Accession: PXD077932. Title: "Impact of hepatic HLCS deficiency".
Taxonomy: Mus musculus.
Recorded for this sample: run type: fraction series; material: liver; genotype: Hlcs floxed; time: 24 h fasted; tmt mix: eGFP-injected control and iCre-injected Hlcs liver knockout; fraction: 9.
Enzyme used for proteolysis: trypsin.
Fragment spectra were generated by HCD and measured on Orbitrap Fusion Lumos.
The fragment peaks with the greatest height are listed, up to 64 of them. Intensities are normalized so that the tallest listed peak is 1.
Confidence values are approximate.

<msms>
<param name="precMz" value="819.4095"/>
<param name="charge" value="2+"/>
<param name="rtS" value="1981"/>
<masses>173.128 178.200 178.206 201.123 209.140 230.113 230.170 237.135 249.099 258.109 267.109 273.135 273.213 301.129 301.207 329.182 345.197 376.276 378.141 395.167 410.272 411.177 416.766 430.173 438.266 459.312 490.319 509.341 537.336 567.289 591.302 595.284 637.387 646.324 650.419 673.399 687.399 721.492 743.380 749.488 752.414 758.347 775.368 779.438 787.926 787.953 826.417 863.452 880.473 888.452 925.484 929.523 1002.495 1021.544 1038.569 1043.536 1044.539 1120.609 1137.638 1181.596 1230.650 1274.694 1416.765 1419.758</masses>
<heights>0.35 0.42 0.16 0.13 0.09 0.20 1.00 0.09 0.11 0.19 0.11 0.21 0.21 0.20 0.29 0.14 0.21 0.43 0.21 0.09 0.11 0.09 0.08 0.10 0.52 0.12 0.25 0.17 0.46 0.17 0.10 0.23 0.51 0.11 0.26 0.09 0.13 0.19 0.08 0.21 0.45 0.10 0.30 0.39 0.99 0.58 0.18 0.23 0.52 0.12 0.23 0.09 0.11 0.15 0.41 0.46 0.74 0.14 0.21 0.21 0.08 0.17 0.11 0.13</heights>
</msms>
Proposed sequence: TVQEHYQDFNK[TMT6plex]
Chance of being right: 0.99
Modified residues: a TMT 6/10/11-plex tag on K11; Monoisotopic mass: 1636.8048 Da; Intensity explained: 32%; Backbone bonds with an ion: 8 of 10; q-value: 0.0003; Source protein: Cytochrome P450 1A2 (Cyp1a2, P00186); Taxon: Mus musculus
Fragment annotation:
mz,ion
376.276,y1
490.319,y2
637.387,y3
752.414,y4
880.473,y5
1043.536,y6
201.123,b2
329.182,b3
595.284,b5
758.347,b6
863.452,y5-NH3
173.128,a2
567.289,a5
395.167,int(QEH)
430.173,int(EHY)
230.170,cleaved tag